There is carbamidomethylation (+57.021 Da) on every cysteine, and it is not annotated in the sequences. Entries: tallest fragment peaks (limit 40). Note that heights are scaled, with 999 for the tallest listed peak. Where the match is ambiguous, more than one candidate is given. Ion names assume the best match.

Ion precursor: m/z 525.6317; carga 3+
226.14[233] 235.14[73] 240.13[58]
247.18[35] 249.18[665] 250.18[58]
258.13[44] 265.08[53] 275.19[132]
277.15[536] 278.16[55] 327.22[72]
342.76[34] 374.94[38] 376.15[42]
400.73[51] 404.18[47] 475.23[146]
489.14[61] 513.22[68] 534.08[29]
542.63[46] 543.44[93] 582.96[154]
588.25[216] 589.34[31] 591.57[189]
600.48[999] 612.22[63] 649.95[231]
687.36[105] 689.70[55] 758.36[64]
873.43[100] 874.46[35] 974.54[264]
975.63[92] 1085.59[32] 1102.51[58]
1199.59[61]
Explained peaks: 275.19: y2 | 404.18: y3 | 475.23: y4 | 588.25: y5 | 687.36: y6 | 873.43: y8 | 974.54: y9 | 1102.51: y10 | 1199.59: y11 | 600.48: y11++ | 649.95: y12++ | 277.15: b2 | 376.15: b3 | 258.13: y2-NH3 | 1085.59: y10-NH3 | 249.18: a2 | 591.57: y11-H2O++ or y11-NH3++ | 589.34: y5 M+1 | 874.46: y8 M+1 | 975.63: y9 M+1
Plausible peptides:
1. IYVPQTGEVIAEKK [99%]
Modified residues: none
Formula: C72H119N17O22
Calculated mass: 1573.8716 Da
Mass error: +1.1 ppm
Matched intensity: 74%
Bonds covered: 10 of 13
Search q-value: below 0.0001
Species: Bacillus subtilis
Neutral mass: 1573.873 Da
Stretches of unproven order: I1-Y2, G7-E8

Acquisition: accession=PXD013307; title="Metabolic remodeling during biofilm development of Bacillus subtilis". Source organism: Bacillus subtilis subsp. subtilis NCIB 3610 = ATCC 6051 = DSM 10. Experimental condition: strain: NCIB 3610; material: pellicle biofilm cells; time: 28 h. The enzyme used for digestion was trypsin. These are HCD spectra. Fragment tolerance: 0.5 m/z.